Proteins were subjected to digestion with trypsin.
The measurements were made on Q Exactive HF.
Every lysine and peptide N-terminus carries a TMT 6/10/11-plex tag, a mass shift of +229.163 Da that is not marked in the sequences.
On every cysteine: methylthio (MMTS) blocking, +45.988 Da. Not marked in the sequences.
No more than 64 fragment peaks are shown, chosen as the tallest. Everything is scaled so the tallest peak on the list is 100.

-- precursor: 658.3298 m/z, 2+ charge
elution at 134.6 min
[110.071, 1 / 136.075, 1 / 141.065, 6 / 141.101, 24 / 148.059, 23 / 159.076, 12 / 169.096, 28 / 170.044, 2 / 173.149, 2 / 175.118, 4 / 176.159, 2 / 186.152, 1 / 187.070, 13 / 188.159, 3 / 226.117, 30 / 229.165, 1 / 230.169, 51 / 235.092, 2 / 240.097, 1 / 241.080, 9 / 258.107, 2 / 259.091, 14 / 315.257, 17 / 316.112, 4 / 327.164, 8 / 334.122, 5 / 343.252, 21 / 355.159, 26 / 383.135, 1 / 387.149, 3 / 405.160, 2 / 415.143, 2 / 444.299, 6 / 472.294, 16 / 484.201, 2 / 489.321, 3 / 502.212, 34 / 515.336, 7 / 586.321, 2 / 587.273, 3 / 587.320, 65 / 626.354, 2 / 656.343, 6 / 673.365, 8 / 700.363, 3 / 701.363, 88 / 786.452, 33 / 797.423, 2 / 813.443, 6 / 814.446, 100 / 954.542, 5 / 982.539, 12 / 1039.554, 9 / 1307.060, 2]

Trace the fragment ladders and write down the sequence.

For precursor m/z 658.3298 and charge 2+: neutral mass 1314.645 Da.

Take water plus a proton (19.018) as the start and read the y series from the C-terminus:
y1 148.059: +129.041 = E
y? 334.122: +186.063 = possibly W, or A + D, or E + G (order not shown)
y? 405.160: +71.038 = A
y? 502.212: +97.052 = P
MH+ - last y ion: 813.44 = a gap (residues unknown)

b series, reading in from the N-terminus, initial value a proton (1.007):
b1 343.252: +342.245 = L/I with the terminal +229.16
b2 472.294: +129.042 = E
b3 587.320: +115.026 = D
b4 701.363: +114.043 = N
b5 814.446: +113.083 = L/I
b7 982.539: +168.093 = possibly A + P (order not shown)
b8 1039.554: +57.015 = G
Gap from the last b ion to MH+ - H2O: 258.09 = a gap consistent with E + E

From b 1039.554, y 148.059 and the neutral mass: 129.05 = E

The sequence assigned to this spectrum is IEDNLPAGEE, and its computed mass is 1314.651 Da. The ladders do not distinguish L from I.

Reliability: 99%
Marked peaks: y1 +E at 148.059 | y3 +GE at 334.122 | y4 +A at 405.160 | y5 +P at 502.212 | b1 +I at 343.252 | b2 +E at 472.294 | b3 +D at 587.320 | b4 +N at 701.363 | b5 +L at 814.446 | b7 +PA at 982.539 | b8 +G at 1039.554 | y2-H2O at 259.091 | y3-H2O at 316.112 | y4-H2O at 387.149 | y5-H2O at 484.201 | b5-NH3 at 797.423 | a1 at 315.257 | a2 at 444.299 | a4 at 673.365 | a5 at 786.452 | a7 at 954.542 | int(PA-CO) at 141.101 | int(GE-CO) at 159.076 | int(PA) at 169.096 | int(GE) at 187.070 | int(PAG) at 226.117 | int(AGE-H2O) at 240.097 | int(AGE) at 258.107 | int(PAGE) at 355.159 | whole tag at 230.169